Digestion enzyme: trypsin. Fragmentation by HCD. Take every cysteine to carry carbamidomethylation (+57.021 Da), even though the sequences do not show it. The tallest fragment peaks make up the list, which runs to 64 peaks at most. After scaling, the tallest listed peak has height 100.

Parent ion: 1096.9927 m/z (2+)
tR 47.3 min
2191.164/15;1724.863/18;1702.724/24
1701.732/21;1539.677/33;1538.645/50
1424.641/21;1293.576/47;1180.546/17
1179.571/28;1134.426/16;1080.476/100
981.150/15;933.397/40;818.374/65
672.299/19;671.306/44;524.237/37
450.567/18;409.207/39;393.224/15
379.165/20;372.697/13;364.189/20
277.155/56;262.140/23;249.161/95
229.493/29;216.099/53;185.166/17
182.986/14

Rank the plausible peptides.
YLSQYNMNVFDFFDFDK (99%)

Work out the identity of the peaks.
262.140  y2
409.207  y3
524.237  y4
671.306  y5
818.374  y6
933.397  y7
1080.476  y8
1293.576  y10
1424.641  y11
1538.645  y12
1701.732  y13
277.155  b2
364.189  b3
249.161  a2
216.099  int. SQ
379.165  int. SQY
1702.724  y13 13C

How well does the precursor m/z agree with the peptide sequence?
Expected m/z 1096.9853; deviation +6.7 ppm.

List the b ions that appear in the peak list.
b2 and b3.